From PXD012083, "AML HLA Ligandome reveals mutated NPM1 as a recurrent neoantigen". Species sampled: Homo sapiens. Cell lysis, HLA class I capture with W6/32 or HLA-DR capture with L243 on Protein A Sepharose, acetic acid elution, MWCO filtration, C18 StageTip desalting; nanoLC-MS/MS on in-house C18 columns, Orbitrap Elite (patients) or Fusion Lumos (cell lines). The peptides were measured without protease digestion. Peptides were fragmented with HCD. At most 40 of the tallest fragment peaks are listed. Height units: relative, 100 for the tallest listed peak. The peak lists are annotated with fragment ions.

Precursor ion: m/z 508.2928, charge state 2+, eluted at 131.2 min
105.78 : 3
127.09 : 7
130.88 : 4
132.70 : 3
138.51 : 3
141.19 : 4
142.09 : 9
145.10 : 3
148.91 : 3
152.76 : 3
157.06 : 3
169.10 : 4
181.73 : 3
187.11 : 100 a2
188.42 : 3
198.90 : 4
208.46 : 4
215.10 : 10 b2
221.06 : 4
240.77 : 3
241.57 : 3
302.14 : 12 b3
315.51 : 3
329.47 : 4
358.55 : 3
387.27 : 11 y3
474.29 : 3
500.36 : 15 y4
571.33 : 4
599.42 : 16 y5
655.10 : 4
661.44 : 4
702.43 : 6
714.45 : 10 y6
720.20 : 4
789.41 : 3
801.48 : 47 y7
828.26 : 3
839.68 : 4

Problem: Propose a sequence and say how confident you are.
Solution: {"DVSDVIRLV": "99%"}

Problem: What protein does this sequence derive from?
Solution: Guanine nucleotide exchange factor DBS (MCF2L, O15068), residues 37 to 45.